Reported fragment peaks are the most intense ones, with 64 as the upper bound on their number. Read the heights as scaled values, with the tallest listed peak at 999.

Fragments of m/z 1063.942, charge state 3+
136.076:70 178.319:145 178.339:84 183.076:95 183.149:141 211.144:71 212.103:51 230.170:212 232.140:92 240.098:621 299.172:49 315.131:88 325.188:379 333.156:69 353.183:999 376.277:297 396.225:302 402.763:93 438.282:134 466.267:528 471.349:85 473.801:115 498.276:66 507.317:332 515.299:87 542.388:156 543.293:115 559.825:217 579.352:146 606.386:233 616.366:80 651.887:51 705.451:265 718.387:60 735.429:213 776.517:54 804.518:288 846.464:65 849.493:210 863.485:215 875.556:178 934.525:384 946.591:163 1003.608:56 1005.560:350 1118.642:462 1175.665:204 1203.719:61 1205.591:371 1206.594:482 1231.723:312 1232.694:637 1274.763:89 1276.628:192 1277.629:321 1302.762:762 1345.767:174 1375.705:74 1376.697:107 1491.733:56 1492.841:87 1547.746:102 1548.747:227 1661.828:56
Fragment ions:
m/z 376.28: y1
m/z 507.32: y2
m/z 606.39: y3
m/z 735.43: y4
m/z 863.49: y5
m/z 934.53: y6
m/z 1005.56: y7
m/z 1175.67: y9
m/z 1232.69: y10
m/z 1345.77: y11
m/z 1492.84: y12
m/z 471.35: b2
m/z 542.39: b3
m/z 705.45: b4
m/z 804.52: b5
m/z 402.76: b5 2+
m/z 875.56: b6
m/z 438.28: b6 2+
m/z 946.59: b7
m/z 473.80: b7 2+
m/z 1003.61: b8
m/z 1118.64: b9
m/z 559.83: b9 2+
m/z 1231.72: b10
m/z 616.37: b10 2+
m/z 1302.76: b11
m/z 651.89: b11 2+
m/z 849.49: b15 2+
m/z 846.46: y5-NH3
m/z 1274.76: a11
m/z 183.15: int. PI-CO
m/z 211.14: int. PI
m/z 299.17: int. INA
m/z 315.13: int. AAGD
m/z 325.19: int. PIN
m/z 333.16: int. NAF
m/z 396.23: int. APIN
m/z 543.29: int. PINAF
m/z 136.08: immonium Y
m/z 230.17: cleaved tag
Likeliest peptide: K[TMT6plex]LAYVAAGDLAPINAFIGGLAAQEVMK[TMT6plex]
Confidence in the match: strong
Alternatives: none
Molecular formula: C141[13C]8H243N33[15N]2O39S | Cleavages seen: 21 of 26 | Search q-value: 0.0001 | From protein: Ubiquitin-like modifier-activating enzyme 1 (UBA1, P22314) | Taxon: Homo sapiens | Measured neutral mass: 3188.804 Da

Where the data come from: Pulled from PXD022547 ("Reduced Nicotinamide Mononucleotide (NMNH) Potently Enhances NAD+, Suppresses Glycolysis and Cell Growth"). Sample from Homo sapiens. Sample conditions: material: cultured cells. Cleavage enzyme: trypsin. Fragment spectra were generated by HCD and measured on Orbitrap Fusion Lumos.